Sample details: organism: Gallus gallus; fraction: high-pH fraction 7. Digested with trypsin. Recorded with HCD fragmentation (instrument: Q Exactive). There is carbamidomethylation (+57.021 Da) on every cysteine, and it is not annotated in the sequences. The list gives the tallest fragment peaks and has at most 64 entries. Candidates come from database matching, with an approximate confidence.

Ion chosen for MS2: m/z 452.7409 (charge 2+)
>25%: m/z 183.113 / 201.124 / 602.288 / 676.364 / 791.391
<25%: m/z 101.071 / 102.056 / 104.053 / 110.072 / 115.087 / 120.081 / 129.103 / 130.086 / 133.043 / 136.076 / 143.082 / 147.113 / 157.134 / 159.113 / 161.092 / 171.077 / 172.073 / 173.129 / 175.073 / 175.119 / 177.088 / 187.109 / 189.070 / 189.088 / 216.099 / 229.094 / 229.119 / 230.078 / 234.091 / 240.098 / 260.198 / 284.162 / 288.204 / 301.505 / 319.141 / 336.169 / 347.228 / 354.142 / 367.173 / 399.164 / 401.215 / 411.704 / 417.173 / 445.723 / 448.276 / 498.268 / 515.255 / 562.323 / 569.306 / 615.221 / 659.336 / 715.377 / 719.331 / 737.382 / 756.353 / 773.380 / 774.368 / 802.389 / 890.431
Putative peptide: LDNNTSLK [near certain]
Mods: none
Chemical formula: C37H65N11O15
Monoisotopic mass: 903.4662 Da
Precursor error: +1.2 ppm
Intensity explained: 53%
Cleavages seen: 7 of 7
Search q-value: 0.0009
Order taken from the database: none
Marked peaks:
- 147.113: y1
- 260.198: y2
- 347.228: y3
- 448.276: y4
- 562.323: y5
- 676.364: y6
- 791.391: y7
- 229.119: b2
- 129.103: y1-H2O
- 130.086: y1-NH3
- 659.336: y6-NH3
- 773.380: y7-H2O
- 774.368: y7-NH3
- 201.124: a2
- 161.092: int TS-CO
- 171.077: int TS-H2O
- 189.088: int TS
- 216.099: int NT
- 229.094: int NN
- 230.078: int DN
- 417.173: int NNTS